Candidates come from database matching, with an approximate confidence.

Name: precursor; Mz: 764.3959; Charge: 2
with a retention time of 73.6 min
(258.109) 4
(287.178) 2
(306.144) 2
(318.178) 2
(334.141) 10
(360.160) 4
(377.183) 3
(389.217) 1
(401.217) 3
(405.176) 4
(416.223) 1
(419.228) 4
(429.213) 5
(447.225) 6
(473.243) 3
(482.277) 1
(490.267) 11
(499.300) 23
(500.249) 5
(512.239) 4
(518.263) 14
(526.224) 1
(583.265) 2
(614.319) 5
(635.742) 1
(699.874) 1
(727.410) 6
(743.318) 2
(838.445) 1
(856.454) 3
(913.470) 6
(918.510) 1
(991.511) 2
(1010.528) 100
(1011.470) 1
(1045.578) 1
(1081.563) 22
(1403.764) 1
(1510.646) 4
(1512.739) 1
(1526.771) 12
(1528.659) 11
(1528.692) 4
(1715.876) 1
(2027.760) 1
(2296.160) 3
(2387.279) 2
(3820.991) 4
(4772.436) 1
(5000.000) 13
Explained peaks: y4 499.300 | y6 727.410 | y7 856.454 | y8 913.470 | y9 1010.528 | y10 1081.563 | y13²⁺ 699.874 | b3 334.141 | b4 447.225 | b5 518.263 | y4-NH3 482.277 | y7-H2O 838.445 | b4-H2O 429.213 | b5-H2O 500.249 | a3 306.144 | a4 419.228 | a5 490.267 | int(GFLA) 389.217 | int(PGELD) 512.239
Shortlist:
- EGFLAPGELDPLNR [very strong, 99%]
Modified residues: none
Chemical formula: C68H106N18O22
Calculated mass: 1526.7729 Da
Error: +2.8 ppm
Bonds covered: 8 of 13
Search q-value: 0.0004
Measured neutral mass: 1526.777 Da

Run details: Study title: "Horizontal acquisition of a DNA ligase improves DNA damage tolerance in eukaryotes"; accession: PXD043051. The sample derives from Adineta vaga. Sample details: material: whole animal soluble protein extract. Digestion of the proteins employed trypsin. The peptides were measured on timsTOF Pro.